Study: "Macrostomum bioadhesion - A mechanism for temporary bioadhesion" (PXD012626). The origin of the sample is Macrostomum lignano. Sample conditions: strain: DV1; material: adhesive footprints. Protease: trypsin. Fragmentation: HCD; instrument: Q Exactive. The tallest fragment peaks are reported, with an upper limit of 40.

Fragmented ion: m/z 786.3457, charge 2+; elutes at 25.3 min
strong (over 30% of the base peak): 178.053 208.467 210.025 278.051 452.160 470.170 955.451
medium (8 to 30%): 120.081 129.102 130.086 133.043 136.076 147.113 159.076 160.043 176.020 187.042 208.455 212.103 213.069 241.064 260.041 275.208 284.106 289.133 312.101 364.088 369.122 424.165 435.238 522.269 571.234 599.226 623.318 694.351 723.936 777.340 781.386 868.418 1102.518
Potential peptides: {"C[Pyro-carbamidomethyl]PAGTFSSSATSC[Carbamidomethyl]KK": "75%"}
Peak annotations:
imm F: 120.081
y1-H2O: 129.102
y1-NH3: 130.086
imm C(cam): 133.043
y1: 147.113
internal GT: 159.076
a2: 213.069
b2: 241.064
y2: 275.208
a3: 284.106
internal C[Carbamidomethyl]K: 289.133
b3: 312.101
b4: 369.122
y3: 435.238
b5-H2O: 452.160
b5: 470.170
y4: 522.269
b6-H2O: 599.226
y5: 623.318
y6: 694.351
prec-H2O 2+: 777.340
y7: 781.386
y8: 868.418
y9: 955.451
y10: 1102.518